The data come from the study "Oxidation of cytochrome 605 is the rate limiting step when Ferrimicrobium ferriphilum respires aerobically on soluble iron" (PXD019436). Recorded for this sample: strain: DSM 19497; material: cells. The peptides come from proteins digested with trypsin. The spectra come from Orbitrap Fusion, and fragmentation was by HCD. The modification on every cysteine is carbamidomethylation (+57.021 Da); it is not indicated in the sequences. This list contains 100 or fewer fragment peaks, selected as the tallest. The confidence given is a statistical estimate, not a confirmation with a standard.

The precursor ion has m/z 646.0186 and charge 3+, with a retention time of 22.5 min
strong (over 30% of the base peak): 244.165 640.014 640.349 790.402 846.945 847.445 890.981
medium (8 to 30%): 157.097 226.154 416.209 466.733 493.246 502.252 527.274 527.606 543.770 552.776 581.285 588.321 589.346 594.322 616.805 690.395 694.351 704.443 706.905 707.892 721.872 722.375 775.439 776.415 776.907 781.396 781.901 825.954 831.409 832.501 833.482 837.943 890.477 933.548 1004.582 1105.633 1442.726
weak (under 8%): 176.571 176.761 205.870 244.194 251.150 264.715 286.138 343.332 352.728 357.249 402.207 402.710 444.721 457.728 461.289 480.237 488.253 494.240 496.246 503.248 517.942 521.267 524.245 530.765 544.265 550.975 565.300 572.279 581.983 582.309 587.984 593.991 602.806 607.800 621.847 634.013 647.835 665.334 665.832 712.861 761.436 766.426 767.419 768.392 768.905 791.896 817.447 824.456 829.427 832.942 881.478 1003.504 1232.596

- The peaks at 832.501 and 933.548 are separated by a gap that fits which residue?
  Observed difference: 101.047. Matching residue: threonine (T). Residue mass: 101.048.

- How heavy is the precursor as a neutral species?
  Applying (m/z − 1.00728) × 3 yields 1935.034 Da.

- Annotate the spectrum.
  157.097 b2; 226.154 y2-18; 244.165 y2; 251.150 int. IH; 286.138 b3; 352.728 y6^2; 357.249 y3; 416.209 b8^2; 457.728 b9-18^2; 461.289 int. PIHI; 466.733 b9^2; 493.246 b10-18^2; 502.252 b10^2; 524.245 b5; 543.770 b11-18^2; 544.265 b11-17^2; 550.975 y16^3; 552.776 b11^2; 572.279 b12-18^2; 581.285 b12^2; 593.991 y17^3; 594.322 y17^3 M+1; 607.800 b13-18^2; 616.805 b13^2; 621.847 y12^2; 640.014 precursor-18^3; 640.349 precursor-17^3; 665.334 b14^2; 665.832 b14^2 M+1; 694.351 b7; 704.443 y6; 706.905 y14^2; 712.861 b15-18^2; 721.872 b15^2; 722.375 b15^2 M+1; 766.426 y15-18^2; 775.439 y15^2; 781.396 b16-18^2; 781.901 b16-18^2 M+1; 790.402 b16^2; 817.447 y16-17^2; 825.954 y16^2; 831.409 b8; 832.501 y8; 837.943 b17-18^2; 846.945 b17^2; 847.445 b17^2 M+1; 881.478 y17-18^2; 890.477 y17^2; 890.981 y17^2 M+1; 933.548 y9; 1003.504 b10; 1004.582 y10; 1105.633 y11; 1232.596 b13; 1442.726 b15

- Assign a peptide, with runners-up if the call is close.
  1) GVQ(deam)THGIHTATGAPIHIPK (very strong, 99%)